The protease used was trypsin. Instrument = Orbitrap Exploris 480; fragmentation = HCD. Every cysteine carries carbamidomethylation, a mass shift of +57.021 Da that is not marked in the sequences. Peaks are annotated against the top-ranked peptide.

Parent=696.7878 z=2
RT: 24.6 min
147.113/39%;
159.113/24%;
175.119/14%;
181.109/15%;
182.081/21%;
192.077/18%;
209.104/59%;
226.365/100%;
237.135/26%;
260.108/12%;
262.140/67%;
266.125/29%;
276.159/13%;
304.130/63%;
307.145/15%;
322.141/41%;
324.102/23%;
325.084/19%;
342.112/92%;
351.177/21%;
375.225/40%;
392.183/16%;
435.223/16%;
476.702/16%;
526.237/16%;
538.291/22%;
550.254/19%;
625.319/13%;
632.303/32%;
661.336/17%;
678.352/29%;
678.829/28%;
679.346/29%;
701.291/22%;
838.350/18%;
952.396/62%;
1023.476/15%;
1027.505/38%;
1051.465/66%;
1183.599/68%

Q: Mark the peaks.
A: y1 +Y 182.081, y2 +C 342.112, b2 +VH 237.135, b3 +N 351.177, b7 838.350, b8 +N 952.396, b8++ 476.702, b9 +V 1051.465, b9++ 526.237, y2-H2O 324.102, a9 1023.476, int. PCTENV 701.291

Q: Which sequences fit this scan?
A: VHNPCTENVCY
Posterior probability: 99%
Close rivals: none